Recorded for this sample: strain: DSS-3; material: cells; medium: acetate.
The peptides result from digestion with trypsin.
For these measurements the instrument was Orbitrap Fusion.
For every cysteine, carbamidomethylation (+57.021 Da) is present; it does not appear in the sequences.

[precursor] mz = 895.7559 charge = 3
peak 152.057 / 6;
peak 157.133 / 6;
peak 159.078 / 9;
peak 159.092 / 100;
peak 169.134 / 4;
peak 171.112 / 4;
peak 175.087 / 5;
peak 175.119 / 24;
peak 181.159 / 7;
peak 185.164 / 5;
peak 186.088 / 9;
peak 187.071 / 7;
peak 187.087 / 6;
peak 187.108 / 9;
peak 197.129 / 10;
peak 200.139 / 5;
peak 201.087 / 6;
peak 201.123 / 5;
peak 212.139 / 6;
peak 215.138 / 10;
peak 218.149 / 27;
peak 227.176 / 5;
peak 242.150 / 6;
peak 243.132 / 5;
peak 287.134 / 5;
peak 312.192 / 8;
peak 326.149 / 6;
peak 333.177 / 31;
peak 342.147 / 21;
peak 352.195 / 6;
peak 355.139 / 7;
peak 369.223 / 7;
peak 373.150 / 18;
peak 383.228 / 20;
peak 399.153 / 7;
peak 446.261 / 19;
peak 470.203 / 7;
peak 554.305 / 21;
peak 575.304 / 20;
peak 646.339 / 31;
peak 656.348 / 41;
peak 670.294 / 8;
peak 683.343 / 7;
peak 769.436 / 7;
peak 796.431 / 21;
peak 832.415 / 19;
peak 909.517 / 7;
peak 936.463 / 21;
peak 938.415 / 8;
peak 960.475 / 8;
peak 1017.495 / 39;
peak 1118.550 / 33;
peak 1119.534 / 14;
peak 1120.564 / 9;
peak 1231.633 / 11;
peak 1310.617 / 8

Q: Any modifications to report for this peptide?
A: Yes, the peptide is modified: oxidation on M6.

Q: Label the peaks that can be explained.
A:
m/z 218.149: y2
m/z 333.177: y3
m/z 446.261: y4
m/z 575.304: y5
m/z 646.339: y6
m/z 832.415: y7
m/z 960.475: y8
m/z 1017.495: y9
m/z 1118.550: y10
m/z 1231.633: y11
m/z 187.071: b2
m/z 373.150: b3
m/z 470.203: b4
m/z 200.139: y2-18
m/z 201.123: y2-17
m/z 355.139: b3-18
m/z 159.078: a2
m/z 186.088: internal GQ
m/z 197.129: internal LT-18
m/z 201.087: internal AE
m/z 215.138: internal LT
m/z 242.150: internal GAL
m/z 243.132: internal EI
m/z 287.134: internal TGQ
m/z 342.147: internal PPM(+15.99)
m/z 399.153: internal PADD
m/z 159.092: Imm-W

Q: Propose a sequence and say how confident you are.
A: ADWPPM(+15.99)PADDLTGALTGQWAEIDAK
Match confidence: 0.99

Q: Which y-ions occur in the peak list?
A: y2, y3, y4, y5, y6, y7, y8, y9, y10 and y11.

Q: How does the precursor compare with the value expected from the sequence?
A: theoretical_mz=895.7549; error=+1.1 ppm.

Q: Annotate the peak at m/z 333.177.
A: The ion y3 accounts for m/z 333.177: the last 3 residues (DAK), charge 1+.

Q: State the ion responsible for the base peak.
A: Ion Imm-W is the peak at m/z 159.092: the immonium ion of tryptophan.